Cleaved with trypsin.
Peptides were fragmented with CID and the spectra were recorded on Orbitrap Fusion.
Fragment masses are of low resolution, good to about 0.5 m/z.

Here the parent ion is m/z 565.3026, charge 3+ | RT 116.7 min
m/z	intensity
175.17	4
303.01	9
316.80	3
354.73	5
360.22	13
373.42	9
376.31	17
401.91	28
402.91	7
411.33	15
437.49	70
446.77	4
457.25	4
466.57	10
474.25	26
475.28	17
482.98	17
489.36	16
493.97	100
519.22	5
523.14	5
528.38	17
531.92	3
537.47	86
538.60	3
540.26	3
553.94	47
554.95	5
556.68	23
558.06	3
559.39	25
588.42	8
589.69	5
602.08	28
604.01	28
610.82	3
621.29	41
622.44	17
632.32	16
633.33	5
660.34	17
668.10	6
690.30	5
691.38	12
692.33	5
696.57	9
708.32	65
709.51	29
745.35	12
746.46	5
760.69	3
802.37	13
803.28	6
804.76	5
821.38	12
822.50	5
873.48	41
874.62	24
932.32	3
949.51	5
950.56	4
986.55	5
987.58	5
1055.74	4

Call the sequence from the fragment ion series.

The precursor, m/z 565.3026 with charge state 3+, has neutral mass 1692.886 Da.

Take water plus a proton (19.018) as the start and read the y series from the C-terminus:
y1 175.17: +156.15 = R
y3 360.22: +185.05 = a gap that may be A + N, or G + Q (this step gives no order)
y4 474.25: +114.03 = N
y5 621.29: +147.04 = F
y6 708.32: +87.03 = S
y7 821.38: +113.06 = L/I
y? 949.51: +128.13 = a gap that may be Q, or A + G (this step gives no order)
From the final y ion to the whole peptide (MH+): 744.38 = a stretch that the mass alone does not identify

b series, read from the N-terminus, beginning at a proton (1.007):
b2 519.22: +518.21 = a gap that may be C(+57.02) + E, after taking off the terminal +229.16 (this step gives no order)
b3 632.32: +113.10 = L/I
b4 745.35: +113.03 = L/I
b5 802.37: +57.02 = G
b6 873.48: +71.11 = A
b7 986.55: +113.07 = L/I

These steps get as far as [518.21 Da]LLGALSFN[185.05 Da]R, leaving the gaps open. L stands for leucine or isoleucine, which have the same mass.

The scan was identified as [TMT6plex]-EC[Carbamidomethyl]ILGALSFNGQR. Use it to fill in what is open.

[TMT6plex]-EC[Carbamidomethyl] accounts for the 518.21 gap (calc. 518.236).
GQ accounts for the 185.05 gap (calc. 185.080).
Its calculated mass is 1692.882 Da, and the precursor gives 1692.886.

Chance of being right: 99%
Interpreted peaks: [(175.17, "y1"), (354.73, "y6(2+)"), (360.22, "y3"), (373.42, "b4(2+)"), (411.33, "y7(2+)"), (437.49, "b6(2+)"), (446.77, "y8(2+)"), (457.25, "y4-NH3"), (474.25, "y4"), (493.97, "b7(2+)"), (519.22, "b2"), (528.38, "b8-H2O(2+)"), (531.92, "y10(2+)"), (537.47, "b8(2+)"), (559.39, "p-H2O(3+)"), (588.42, "y11(2+)"), (602.08, "b9-H2O(2+)"), (610.82, "b9(2+)"), (621.29, "y5"), (622.44, "y5 13C"), (632.32, "b3"), (633.33, "b3 13C"), (690.30, "y6-H2O"), (696.57, "b11(2+)"), (708.32, "y6"), (709.51, "y6 13C"), (745.35, "b4"), (746.46, "b4 13C"), (802.37, "b5"), (803.28, "b5 13C"), (821.38, "y7"), (822.50, "y7 13C"), (873.48, "b6"), (874.62, "b6 13C"), (949.51, "y9"), (986.55, "b7")]